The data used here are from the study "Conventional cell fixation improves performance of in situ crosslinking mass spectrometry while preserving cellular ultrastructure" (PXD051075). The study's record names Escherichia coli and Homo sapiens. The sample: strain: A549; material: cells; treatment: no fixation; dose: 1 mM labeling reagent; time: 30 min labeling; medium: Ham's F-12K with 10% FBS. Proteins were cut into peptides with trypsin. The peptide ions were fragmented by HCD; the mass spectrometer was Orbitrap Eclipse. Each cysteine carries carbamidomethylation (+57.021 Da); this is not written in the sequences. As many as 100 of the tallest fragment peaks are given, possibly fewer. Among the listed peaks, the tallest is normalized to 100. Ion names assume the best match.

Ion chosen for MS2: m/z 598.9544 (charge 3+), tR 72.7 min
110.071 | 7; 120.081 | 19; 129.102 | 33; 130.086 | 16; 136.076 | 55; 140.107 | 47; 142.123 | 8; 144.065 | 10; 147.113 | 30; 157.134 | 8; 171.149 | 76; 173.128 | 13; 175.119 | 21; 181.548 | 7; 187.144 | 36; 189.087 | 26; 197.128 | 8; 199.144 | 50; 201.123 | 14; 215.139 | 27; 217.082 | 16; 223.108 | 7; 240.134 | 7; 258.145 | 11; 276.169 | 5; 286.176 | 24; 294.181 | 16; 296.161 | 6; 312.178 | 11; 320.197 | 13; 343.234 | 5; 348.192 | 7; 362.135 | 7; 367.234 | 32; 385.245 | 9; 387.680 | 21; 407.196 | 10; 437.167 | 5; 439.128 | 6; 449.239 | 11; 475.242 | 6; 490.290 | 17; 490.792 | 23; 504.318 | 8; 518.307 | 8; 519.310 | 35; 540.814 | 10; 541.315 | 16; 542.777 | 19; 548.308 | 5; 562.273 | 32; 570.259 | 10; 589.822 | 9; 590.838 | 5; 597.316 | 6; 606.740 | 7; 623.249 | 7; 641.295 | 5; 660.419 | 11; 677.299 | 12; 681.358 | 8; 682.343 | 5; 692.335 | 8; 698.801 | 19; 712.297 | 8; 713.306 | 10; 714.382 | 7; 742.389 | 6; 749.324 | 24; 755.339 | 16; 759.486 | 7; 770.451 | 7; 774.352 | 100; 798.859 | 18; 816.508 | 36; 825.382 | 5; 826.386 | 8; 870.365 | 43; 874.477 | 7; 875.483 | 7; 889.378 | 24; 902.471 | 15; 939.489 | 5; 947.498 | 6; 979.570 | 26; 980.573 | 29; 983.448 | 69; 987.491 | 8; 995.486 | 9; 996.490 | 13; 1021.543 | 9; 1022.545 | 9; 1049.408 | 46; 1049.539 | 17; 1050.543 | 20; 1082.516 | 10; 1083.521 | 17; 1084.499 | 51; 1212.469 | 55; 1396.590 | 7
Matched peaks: 110.07 = immonium H | 136.08 = immonium Y | 171.15 = a2+ | 175.12 = y1+ | 199.14 = b2+ | 312.18 = y2+ | 367.23 = VTK(+56.03)-H2O internal | 385.25 = VTK(+56.03) internal | 387.68 = y6++ | 439.13 = YCD internal | 449.24 = TK(+56.03)Y internal | 475.24 = y3+ | 548.31 = VTK(+56.03)Y internal | 562.27 = y4+ | 606.74 = y9++ | 623.25 = K(+56.03)YCD internal | 677.30 = y5+ | 698.80 = y10++ | 749.32 = y11++ | 774.35 = y6+ | 798.86 = y12++ | 889.38 = y7+ | 1049.41 = y8+ | 1212.47 = y9+ | 1396.59 = y10+
Proposed sequence: VVVTK(+56.03)YCDPDSYHR
Confidence: 0.90
Next best: none
Precursor mass error: +0.4 ppm | Share of listed intensity explained: 37% | Bonds covered: 12 of 13 | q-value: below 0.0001 | Organism: Homo sapiens | Observed mass: 1793.841 Da | Order not shown by the fragments: none